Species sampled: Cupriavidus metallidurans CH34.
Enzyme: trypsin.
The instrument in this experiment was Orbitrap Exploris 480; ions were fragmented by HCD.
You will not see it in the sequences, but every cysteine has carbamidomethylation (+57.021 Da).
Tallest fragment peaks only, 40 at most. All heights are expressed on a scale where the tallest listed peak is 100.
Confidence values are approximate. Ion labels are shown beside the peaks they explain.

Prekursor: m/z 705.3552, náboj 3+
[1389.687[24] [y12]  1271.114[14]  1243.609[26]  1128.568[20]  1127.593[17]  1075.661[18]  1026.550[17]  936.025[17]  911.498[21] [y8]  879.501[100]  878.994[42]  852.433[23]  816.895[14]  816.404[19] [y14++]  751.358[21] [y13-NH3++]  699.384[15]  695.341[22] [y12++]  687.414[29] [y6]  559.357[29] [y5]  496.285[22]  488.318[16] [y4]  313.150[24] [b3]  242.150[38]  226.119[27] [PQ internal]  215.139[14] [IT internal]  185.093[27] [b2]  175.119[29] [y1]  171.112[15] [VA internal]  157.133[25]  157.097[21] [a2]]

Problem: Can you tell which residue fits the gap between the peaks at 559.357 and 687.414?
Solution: The difference is 128.057, which corresponds to glutamine (Q), residue mass 128.059.

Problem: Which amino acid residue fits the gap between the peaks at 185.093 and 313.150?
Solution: Measured gap 128.057 versus residue mass 128.059: a match to glutamine (Q).

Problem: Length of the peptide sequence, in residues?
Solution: Number of residues: 19.

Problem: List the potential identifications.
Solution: SPQVAIEFDTDSHQAVITR (confidence 0.99)

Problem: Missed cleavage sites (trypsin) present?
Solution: There are none.

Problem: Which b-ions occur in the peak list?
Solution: b2 and b3.

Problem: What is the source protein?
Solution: Metallo-beta-lactamase putative exported protein (Rmet_5335, Q1LCD2), residues 285 to 303.

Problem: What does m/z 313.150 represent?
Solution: The ion at m/z 313.150 is b3, corresponding to the first 3 residues (SPQ), charge 1+.